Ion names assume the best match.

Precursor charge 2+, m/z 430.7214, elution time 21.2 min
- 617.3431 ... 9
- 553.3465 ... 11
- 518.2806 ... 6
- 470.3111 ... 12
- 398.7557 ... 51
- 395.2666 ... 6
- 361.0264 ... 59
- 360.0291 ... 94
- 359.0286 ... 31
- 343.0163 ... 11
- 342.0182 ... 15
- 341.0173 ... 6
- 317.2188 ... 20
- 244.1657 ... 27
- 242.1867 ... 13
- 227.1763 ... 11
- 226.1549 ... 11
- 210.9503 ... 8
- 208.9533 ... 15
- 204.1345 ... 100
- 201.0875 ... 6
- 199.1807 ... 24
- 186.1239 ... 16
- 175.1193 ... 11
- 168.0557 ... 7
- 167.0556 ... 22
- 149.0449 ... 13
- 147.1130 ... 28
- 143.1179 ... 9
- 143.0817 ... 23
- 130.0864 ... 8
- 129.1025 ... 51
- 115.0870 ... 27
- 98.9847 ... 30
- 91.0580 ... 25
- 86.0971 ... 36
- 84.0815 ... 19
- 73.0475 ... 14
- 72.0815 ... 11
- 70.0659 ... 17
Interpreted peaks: y1+ = 147.1130; y4+ = 518.2806; b2+ = 143.0817; y1-H2O+ = 129.1025; y1-NH3+ = 130.0864; a2+ = 115.0870; a3+ = 186.1239; immonium K-NH3 = 84.0815; immonium L/I = 86.0971
First choice: AAAEIEEK
Confidence in the match: 90%
Mods: none
Theoretical neutral mass: 859.4287 Da
Mass error: -0.5 ppm
Share of listed intensity explained: 23%
Backbone bonds with an ion: 3 of 7
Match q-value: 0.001
Protein match: NAD(P)-binding domain-containing protein (Esi_0120_0054, D7FIH3)
Residues: 403-410
Organism: Ectocarpus siliculosus
Measured neutral mass: 859.428 Da
Stretches of unproven order: A3-E4, I5-E7

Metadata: Organism: Ectocarpus siliculosus. The sample: strain: Ec32; material: histones from isolated nuclei; extract: acid-extracted histones, SDS-PAGE gel band, protease digest. The digest was prepared with trypsin. MS instrument: Q Exactive HF-X | fragmentation: HCD.